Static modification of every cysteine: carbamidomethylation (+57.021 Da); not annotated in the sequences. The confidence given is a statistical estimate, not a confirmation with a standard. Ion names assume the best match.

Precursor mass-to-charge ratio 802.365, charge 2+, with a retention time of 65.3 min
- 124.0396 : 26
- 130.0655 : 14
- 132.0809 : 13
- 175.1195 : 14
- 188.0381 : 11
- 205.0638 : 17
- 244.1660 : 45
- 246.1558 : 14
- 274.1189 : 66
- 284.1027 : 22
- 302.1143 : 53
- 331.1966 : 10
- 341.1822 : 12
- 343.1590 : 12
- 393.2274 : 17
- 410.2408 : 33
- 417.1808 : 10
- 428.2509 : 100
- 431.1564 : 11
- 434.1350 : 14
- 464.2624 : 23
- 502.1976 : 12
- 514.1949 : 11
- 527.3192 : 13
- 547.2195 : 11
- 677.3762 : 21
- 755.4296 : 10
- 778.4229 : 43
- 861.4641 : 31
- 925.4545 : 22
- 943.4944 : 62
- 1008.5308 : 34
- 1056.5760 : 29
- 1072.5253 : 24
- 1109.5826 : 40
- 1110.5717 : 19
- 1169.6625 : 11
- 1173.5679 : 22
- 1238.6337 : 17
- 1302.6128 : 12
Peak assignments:
  175.1195 y1
  246.1558 y2
  393.2274 y3
  464.2624 y4
  677.3762 y6
  778.4229 y7
  925.4545 y8
  1072.5253 y9
  1173.5679 y10
  1302.6128 y11
  302.1143 b2
  431.1564 b3
  861.4641 y8-CH4SO
  1008.5308 y9-CH4SO
  1109.5826 y10-CH4SO
  284.1027 b2-H2O
  514.1949 b4-H2O
  274.1189 a2
  417.1808 internal-WET
Best candidate: DWETFM[+15.9949]TNVAFAR (prob. 99%)
Modified residues: oxidation on M6; Elemental formula: C72H102N18O22S; Theoretical neutral mass: 1602.7137 Da; Bonds covered: 10 of 12; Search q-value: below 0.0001; Protein: Larval serum protein 1 alpha chain (Lsp1alpha, P11995); Taxon: Drosophila melanogaster; Observed mass: 1602.715 Da
Probably mixed in: GM[+15.9949]NDLLGMDLVPSPK/2 at m/z 801.90, with b2 205.0638, y2 244.1660, y3 331.1966, y4 428.2509, b4 434.1350, y5 527.3192, b5 547.2195, y7 755.4296, y9 943.4944, y10 1056.5760, y11 1169.6625

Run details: Sample organism: Drosophila melanogaster. Recorded for this sample: material: flight muscle. The digestion used trypsin. MS/MS on Q Exactive HF, fragmentation by HCD.